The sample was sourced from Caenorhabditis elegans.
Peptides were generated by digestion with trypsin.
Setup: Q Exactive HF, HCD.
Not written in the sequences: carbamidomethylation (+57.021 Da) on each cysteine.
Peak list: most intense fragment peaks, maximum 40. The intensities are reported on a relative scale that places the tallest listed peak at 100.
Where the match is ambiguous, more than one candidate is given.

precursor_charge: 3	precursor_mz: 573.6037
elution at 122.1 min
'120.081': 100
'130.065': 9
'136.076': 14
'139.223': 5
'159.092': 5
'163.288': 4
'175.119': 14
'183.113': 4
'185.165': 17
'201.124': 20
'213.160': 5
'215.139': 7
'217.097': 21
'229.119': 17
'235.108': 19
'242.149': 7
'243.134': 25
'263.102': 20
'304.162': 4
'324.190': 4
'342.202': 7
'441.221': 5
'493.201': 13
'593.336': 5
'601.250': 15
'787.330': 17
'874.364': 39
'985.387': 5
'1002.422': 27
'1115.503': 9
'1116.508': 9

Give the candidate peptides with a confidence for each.
FDLEVLQSWCHER 99%

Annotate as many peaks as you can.
immonium F at 120.08; immonium W at 159.09; y1 at 175.12; int(VL-CO) at 185.17; int(DL-CO) at 201.12; int(VL) at 213.16; int(LE-CO) at 215.14; int(DL) at 229.12; a2 at 235.11; int(LQ) at 242.15; int(LE) at 243.13; b2 at 263.10; y2 at 304.16; int(LEV-H2O) at 324.19; int(LEV) at 342.20; y3 at 441.22; y7-NH3 2+ at 493.20; y4 at 601.25; y5 at 787.33; y6 at 874.36; y7-NH3 at 985.39; y7 at 1002.42; y8 at 1115.50; y8 isotope at 1116.51

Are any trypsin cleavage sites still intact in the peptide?
The peptide contains none.